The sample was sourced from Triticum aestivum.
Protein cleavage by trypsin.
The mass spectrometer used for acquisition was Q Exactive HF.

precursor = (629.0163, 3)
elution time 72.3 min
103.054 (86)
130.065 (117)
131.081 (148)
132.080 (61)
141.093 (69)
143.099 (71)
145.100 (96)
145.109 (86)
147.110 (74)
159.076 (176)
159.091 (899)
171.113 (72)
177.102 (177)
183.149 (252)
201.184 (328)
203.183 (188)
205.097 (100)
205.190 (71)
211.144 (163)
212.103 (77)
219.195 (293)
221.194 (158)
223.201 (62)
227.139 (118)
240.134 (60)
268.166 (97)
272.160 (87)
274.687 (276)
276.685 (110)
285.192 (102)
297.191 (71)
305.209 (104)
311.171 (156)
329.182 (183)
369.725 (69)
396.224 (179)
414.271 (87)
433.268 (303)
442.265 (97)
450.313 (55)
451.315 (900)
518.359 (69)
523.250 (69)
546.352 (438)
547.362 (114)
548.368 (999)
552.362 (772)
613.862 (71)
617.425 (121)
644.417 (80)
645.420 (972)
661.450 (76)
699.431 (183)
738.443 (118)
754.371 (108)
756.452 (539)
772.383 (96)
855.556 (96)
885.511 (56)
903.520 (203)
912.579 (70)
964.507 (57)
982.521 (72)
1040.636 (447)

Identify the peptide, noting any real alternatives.
SALGLSEGGPLFGFTK(itraq8)
Estimated probability: 99%
Could also be: nothing close

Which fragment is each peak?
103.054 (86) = unknown
130.065 (117) = unknown
131.081 (148) = a(2)
132.080 (61) = unknown
141.093 (69) = unknown
143.099 (71) = unknown
145.100 (96) = unknown
145.109 (86) = unknown
147.110 (74) = unknown
159.076 (176) = b(2)
159.091 (899) = unknown
171.113 (72) = unknown
177.102 (177) = unknown
183.149 (252) = unknown
201.184 (328) = unknown
203.183 (188) = unknown
205.097 (100) = unknown
205.190 (71) = unknown
211.144 (163) = unknown
212.103 (77) = GGP internal
219.195 (293) = unknown
221.194 (158) = unknown
223.201 (62) = unknown
227.139 (118) = unknown
240.134 (60) = unknown
268.166 (97) = GPL internal
272.160 (87) = b(3)
274.687 (276) = unknown
276.685 (110) = y(2)(2+)
285.192 (102) = unknown
297.191 (71) = unknown
305.209 (104) = whole tag
311.171 (156) = b(4)-18
329.182 (183) = b(4)
369.725 (69) = y(4)-18(2+)
396.224 (179) = unknown
414.271 (87) = a(5)
433.268 (303) = unknown
442.265 (97) = b(5)
450.313 (55) = unknown
451.315 (900) = y(1)
518.359 (69) = unknown
523.250 (69) = unknown
546.352 (438) = unknown
547.362 (114) = unknown
548.368 (999) = unknown
552.362 (772) = y(2)
613.862 (71) = unknown
617.425 (121) = unknown
644.417 (80) = unknown
645.420 (972) = unknown
661.450 (76) = unknown
699.431 (183) = y(3)
738.443 (118) = y(4)-18
754.371 (108) = b(9)-18
756.452 (539) = y(4)
772.383 (96) = b(9)
855.556 (96) = unknown
885.511 (56) = y(5)-18
903.520 (203) = y(5)
912.579 (70) = unknown
964.507 (57) = b(11)-18
982.521 (72) = b(11)
1040.636 (447) = unknown